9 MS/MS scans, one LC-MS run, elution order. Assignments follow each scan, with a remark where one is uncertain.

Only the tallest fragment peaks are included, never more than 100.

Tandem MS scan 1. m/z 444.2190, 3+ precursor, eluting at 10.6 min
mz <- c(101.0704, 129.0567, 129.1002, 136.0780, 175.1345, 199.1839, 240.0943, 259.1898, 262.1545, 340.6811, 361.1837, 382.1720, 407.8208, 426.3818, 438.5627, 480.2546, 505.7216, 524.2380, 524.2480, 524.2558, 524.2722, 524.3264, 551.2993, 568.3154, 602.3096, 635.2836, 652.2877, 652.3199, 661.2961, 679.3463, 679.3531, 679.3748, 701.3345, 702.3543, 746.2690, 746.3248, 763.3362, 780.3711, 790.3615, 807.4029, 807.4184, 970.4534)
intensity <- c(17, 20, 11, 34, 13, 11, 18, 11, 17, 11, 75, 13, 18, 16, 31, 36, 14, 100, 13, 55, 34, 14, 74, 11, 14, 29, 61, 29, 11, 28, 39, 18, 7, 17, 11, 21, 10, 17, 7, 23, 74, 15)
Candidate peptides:
1) LHQTAQQYGER - 75%
Labelled peaks: 101.0704 -> imm. Q | 136.0780 -> imm. Y | 361.1837 -> y3 | 382.1720 -> y6-NH3 2+ | 438.5627 -> parent-NH3 3+ | 480.2546 -> b4 | 505.7216 -> b9-NH3 2+ | 524.2480 -> y4 | 551.2993 -> b5 | 635.2836 -> y5-NH3 | 652.3199 -> y5 | 679.3531 -> b6 | 763.3362 -> y6-NH3 | 780.3711 -> y6 | 790.3615 -> b7-NH3 | 807.4184 -> b7 | 970.4534 -> b8

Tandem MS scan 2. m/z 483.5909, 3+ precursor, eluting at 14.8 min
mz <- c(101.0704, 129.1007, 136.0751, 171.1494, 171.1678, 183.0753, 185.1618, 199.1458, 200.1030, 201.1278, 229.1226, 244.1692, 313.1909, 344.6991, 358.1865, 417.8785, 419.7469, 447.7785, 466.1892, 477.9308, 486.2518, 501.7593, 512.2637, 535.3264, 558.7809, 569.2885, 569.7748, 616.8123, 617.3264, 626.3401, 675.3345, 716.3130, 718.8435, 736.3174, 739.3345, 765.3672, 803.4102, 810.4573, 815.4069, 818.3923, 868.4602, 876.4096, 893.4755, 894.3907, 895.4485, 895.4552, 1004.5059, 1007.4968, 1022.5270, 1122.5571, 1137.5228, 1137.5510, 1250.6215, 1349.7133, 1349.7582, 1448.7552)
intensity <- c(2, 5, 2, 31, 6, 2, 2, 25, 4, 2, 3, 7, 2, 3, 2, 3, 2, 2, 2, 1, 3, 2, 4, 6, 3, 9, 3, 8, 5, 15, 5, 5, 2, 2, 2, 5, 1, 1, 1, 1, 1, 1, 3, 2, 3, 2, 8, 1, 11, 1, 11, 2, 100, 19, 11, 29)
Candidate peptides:
1) VVIDEKDDYKPK - 95%
Modified residues: none; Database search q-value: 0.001
Labelled peaks: 129.1007 -> y1-H2O | 136.0751 -> imm. Y | 171.1494 -> a2 | 199.1458 -> b2 | 201.1278 -> int. ID-CO | 229.1226 -> int. ID | 244.1692 -> y2 | 477.9308 -> parent-NH3 3+ | 486.2518 -> int. IDEK | 535.3264 -> y4 | 569.2885 -> y9 2+ | 616.8123 -> y10-H2O 2+ | 617.3264 -> y10-NH3 2+ | 675.3345 -> y11 2+ | 765.3672 -> y6 | 893.4755 -> y7 | 1004.5059 -> y8-H2O | 1022.5270 -> y8 | 1137.5510 -> y9 | 1250.6215 -> y10 | 1349.7133 -> y11 | 1448.7552 -> parent

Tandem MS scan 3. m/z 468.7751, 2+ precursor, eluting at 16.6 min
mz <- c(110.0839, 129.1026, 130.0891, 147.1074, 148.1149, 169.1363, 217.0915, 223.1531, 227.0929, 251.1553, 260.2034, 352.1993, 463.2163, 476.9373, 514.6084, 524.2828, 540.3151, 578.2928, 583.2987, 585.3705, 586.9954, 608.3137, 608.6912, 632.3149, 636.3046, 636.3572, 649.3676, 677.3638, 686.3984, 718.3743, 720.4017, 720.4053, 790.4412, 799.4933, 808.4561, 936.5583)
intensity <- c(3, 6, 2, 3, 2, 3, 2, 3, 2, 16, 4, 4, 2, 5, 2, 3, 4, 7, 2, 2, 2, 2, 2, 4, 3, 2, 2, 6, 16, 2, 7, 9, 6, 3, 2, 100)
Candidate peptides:
1) HLTPEVIK - 95%
Modified residues: none; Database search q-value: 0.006
Labelled peaks: 129.1026 -> y1-H2O | 130.0891 -> y1-NH3 | 147.1074 -> y1 | 223.1531 -> a2 | 251.1553 -> b2 | 260.2034 -> y2 | 352.1993 -> b3 | 578.2928 -> b5 | 585.3705 -> y5 | 649.3676 -> a6 | 677.3638 -> b6 | 686.3984 -> y6 | 790.4412 -> b7 | 799.4933 -> y7 | 936.5583 -> parent

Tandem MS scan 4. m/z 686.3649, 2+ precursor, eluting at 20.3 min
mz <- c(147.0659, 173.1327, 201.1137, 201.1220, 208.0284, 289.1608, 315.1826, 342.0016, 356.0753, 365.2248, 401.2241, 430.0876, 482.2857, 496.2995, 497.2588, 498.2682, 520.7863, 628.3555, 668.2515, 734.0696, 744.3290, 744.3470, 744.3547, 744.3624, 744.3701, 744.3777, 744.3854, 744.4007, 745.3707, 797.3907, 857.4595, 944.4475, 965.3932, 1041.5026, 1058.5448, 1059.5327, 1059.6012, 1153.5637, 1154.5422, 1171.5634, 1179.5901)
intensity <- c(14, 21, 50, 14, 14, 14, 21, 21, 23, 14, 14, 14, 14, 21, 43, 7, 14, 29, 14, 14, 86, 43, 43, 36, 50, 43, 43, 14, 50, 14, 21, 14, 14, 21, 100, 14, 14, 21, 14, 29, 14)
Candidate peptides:
1) TVINSLPATNDAR - 90%
Modified residues: none; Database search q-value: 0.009
Labelled peaks: 173.1327 -> a2 | 201.1220 -> b2 | 497.2588 -> b5-H2O | 498.2682 -> b5-NH3 | 628.3555 -> b6 | 744.3624 -> y7 | 857.4595 -> y8 | 944.4475 -> y9 | 1041.5026 -> y10-NH3 | 1058.5448 -> y10 | 1059.5327 -> y10 13C | 1153.5637 -> y11-H2O | 1154.5422 -> y11-NH3 | 1171.5634 -> y11 | 1179.5901 -> b12-H2O

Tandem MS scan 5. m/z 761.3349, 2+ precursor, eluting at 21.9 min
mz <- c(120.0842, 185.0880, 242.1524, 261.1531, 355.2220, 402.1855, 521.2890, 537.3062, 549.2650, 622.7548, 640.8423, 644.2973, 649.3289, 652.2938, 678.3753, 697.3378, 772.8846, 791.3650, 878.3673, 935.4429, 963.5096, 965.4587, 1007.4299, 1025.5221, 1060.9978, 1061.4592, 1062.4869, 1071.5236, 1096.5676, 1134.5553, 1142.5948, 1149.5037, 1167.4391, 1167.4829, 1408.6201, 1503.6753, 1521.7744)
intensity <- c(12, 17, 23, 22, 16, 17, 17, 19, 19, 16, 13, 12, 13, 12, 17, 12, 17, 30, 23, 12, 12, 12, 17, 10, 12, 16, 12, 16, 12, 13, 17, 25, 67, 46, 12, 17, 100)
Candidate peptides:
1) LGAIC(cam)ESLEDGDSR - 85%
Modified residues: carbamidomethylation on C5; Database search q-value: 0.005
Labelled peaks: 242.1524 -> b3 | 355.2220 -> b4 | 644.2973 -> b6 | 791.3650 -> y7 | 878.3673 -> y8 | 1007.4299 -> y9 | 1167.4391 -> y10 | 1408.6201 -> y13

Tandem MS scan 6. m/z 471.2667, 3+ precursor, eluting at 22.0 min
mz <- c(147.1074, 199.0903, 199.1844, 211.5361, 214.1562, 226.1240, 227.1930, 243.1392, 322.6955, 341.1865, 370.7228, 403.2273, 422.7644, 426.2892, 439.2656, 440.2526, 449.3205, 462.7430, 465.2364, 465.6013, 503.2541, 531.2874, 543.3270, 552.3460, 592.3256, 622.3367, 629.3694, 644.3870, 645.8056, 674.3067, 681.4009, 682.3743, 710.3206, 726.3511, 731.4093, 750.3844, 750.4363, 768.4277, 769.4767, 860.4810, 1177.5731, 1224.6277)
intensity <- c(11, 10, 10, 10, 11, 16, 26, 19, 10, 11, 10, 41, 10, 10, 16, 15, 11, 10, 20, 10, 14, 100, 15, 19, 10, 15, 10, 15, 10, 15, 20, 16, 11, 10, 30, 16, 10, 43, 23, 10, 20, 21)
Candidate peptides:
1) NKPVIESIQIDR - 95%
Modified residues: none; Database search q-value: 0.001
Labelled peaks: 226.1240 -> b2-NH3 | 243.1392 -> b2 | 322.6955 -> y5 2+ | 341.1865 -> b6 2+ | 403.2273 -> y3 | 439.2656 -> b4 | 465.6013 -> parent-NH3 3+ | 531.2874 -> y4 | 552.3460 -> b5 | 644.3870 -> y5 | 681.4009 -> b6 | 731.4093 -> y6 | 750.4363 -> b7-H2O | 768.4277 -> b7 | 860.4810 -> y7

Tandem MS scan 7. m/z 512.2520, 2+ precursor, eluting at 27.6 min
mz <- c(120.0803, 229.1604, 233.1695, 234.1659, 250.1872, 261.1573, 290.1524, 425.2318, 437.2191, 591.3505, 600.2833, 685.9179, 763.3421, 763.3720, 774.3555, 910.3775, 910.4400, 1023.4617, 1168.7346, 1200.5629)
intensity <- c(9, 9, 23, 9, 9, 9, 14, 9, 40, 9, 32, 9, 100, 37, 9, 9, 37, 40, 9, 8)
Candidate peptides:
1) IFYYFDR - 95%
Modified residues: none; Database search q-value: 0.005
Labelled peaks: 120.0803 -> imm. F | 233.1695 -> a2 | 261.1573 -> b2 | 290.1524 -> y2 | 437.2191 -> y3 | 600.2833 -> y4 | 763.3421 -> y5 | 910.4400 -> y6

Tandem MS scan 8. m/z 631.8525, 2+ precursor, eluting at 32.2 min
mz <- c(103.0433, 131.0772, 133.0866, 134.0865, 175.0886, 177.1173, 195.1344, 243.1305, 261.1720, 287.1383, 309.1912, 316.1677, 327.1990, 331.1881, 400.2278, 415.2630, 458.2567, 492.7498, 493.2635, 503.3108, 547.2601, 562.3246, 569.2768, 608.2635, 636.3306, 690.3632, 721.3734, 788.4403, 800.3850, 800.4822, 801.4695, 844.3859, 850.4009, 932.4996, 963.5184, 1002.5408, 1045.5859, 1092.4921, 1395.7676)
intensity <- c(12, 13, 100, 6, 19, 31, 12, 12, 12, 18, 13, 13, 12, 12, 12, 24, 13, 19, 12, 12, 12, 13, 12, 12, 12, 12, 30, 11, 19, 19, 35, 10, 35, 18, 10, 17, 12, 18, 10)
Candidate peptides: no peptide assigned

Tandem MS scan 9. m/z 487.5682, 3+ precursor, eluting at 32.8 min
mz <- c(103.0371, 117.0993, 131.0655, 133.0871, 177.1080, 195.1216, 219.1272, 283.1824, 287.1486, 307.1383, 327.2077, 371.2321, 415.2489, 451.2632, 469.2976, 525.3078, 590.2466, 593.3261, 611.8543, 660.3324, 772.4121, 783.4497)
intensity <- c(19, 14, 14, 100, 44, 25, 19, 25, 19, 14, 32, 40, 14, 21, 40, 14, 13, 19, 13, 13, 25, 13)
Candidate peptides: unidentified

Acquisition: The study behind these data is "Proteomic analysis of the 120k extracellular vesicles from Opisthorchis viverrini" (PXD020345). The sample was obtained from Opisthorchis viverrini. Vesicles from adult fluke culture medium purified by ultracentrifugation and an iodixanol gradient; trypsin shaving, sonication cargo release, Triton/SDS membrane solubilisation; in-gel digestion (5 slices); Eksigent nanoLC C18, TripleTOF 6600, positive mode, information-dependent acquisition. Recorded for this sample: material: 120k extracellular vesicles from adult worm excretory/secretory products; medium: RPMI 1640 with 1% glucose; extract: intravesicular cargo proteins (sonication release); fraction: gel slice 1. Digestion protease: trypsin. Note that the instrument was TripleTOF 6600.